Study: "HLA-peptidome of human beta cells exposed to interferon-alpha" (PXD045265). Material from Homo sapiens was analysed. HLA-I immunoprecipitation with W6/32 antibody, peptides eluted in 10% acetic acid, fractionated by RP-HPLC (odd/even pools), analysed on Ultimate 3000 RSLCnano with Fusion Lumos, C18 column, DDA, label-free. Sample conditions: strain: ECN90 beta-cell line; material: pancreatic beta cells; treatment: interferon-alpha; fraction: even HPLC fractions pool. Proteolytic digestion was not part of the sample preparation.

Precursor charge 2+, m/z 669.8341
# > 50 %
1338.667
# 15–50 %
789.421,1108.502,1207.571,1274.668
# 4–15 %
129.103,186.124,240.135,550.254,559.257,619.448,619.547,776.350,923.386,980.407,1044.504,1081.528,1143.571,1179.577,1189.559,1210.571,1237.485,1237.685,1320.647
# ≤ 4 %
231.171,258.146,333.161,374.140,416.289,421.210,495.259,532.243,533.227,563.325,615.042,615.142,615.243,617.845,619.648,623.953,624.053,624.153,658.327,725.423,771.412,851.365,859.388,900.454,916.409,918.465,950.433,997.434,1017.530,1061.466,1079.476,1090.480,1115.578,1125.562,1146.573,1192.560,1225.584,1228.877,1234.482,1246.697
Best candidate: KEYEPEM[Oxidation]GKVI [almost certain]
Molecular formula: C59H95N13O20S
Monoisotopic mass: 1337.6537 Da
Precursor error: -0.0 ppm
Backbone bonds with an ion: 9 of 10
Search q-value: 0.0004
Protein's organism: Homo sapiens
Order not fixed by the main ion series: P5-E6
Identified fragments: y2 231.171 | b2-H2O 240.135 | b2 258.146 | M[Oxidation]GK internal 333.161 | PEM[Oxidation] internal 374.140 | y4 416.289 | b3 421.210 | b4-H2O 532.243 | b4-NH3 533.227 | b4 550.254 | PEM[Oxidation]GK internal 559.257 | y5 563.325 | PEM[Oxidation]GKV internal 658.327 | y7-CH4SO 725.423 | y7-H2O 771.412 | b6 776.350 | y7 789.421 | b7-CH4SO 859.388 | y8-H2O 900.454 | b8-CH4SO 916.409 | y8 918.465 | b7 923.386 | b8 980.407 | y9-CH4SO 1017.530 | b9-CH4SO 1044.504 | y9 1081.528 | b9 1108.502 | b10-CH4SO 1143.571 | y10-CH4SO 1146.573 | a10 1179.577 | b10-H2O 1189.559 | y10-H2O 1192.560 | b10 1207.571 | y10 1210.571 | parent 1338.667